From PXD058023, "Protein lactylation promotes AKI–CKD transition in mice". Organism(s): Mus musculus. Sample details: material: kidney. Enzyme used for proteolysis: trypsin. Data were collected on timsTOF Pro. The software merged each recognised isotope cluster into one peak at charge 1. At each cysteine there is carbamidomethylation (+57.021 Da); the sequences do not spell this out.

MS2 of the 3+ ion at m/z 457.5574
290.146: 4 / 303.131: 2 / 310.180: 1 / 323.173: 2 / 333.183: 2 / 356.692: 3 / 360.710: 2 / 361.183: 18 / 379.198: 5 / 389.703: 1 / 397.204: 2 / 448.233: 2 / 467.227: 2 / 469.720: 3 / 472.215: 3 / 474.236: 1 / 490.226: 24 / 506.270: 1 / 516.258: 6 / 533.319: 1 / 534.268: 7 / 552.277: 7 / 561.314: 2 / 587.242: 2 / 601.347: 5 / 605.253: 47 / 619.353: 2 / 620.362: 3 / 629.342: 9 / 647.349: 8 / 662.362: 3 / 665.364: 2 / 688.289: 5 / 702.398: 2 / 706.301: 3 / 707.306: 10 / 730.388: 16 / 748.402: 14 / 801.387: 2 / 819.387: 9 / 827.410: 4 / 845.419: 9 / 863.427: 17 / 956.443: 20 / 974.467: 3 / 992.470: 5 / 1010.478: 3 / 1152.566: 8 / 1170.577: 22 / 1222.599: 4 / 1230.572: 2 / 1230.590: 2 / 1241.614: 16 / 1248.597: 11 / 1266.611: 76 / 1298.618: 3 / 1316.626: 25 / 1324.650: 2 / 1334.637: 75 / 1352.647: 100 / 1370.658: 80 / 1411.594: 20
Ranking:
1. EAK(hib)HITDEADR [0.90]
PTMs: hydroxyisobutyrylation on K3; Chemical formula: C56H91N17O23; Precursor error: +2.2 ppm; Explained intensity: 44%; Protein: Tropomyosin alpha-4 chain (Tpm4, Q6IRU2); Neutral mass: 1369.650 Da
Marked peaks: {"parent+": 1370.658, "y5+": 605.253, "y4+": 490.226, "y9+": 1170.577, "y8+": 956.443, "y3+": 361.183, "b7-H2O+": 863.427, "y10+": 1241.614, "b6-H2O+": 748.402, "y7+": 819.387, "b5-H2O+": 647.349, "y9-H2O+": 1152.566, "b4+": 552.277, "b4-H2O+": 534.268, "y6-H2O+": 688.289, "b8-H2O+": 992.470, "y2+": 290.146, "y4-H2O+": 472.215, "y6+": 706.301, "y8-H2O++": 469.720, "b8+": 1010.478, "y5++": 303.131, "b5+": 665.364, "b5++": 333.183, "b3-H2O+": 397.204, "y5-H2O+": 587.242, "HITD internal": 467.227}